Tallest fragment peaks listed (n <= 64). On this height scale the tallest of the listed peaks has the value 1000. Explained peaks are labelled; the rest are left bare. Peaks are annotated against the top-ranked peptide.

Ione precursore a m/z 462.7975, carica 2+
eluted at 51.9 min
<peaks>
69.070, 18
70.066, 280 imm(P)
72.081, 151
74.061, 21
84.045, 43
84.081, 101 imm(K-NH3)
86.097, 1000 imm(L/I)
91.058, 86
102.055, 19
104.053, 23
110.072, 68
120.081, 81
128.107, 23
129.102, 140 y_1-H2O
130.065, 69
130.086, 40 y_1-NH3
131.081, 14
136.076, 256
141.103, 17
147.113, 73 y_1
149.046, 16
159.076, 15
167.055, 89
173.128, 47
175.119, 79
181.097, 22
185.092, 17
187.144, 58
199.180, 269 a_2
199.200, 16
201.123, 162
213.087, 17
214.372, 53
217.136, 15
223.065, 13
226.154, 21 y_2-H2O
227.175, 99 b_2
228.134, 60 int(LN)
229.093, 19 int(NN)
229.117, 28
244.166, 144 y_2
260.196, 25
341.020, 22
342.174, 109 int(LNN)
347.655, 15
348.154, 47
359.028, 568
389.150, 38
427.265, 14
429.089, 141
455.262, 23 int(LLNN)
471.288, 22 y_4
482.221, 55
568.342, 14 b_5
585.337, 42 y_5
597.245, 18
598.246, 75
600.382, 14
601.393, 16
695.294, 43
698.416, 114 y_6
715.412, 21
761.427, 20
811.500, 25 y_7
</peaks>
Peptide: ILLNNLPK [99%]
Modified residues: none | Chemical formula: C43H77N11O11 | Error: +0.0 ppm | Explained intensity: 49% | Cleavages seen: 7 of 7 | Taxon: Dreissena polymorpha | Neutral mass: 923.580 Da

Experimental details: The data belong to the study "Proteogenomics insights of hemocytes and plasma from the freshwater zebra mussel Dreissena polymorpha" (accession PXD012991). Organism of origin: Dreissena polymorpha. The digest was prepared with trypsin. Measurements were performed with Q Exactive as the instrument.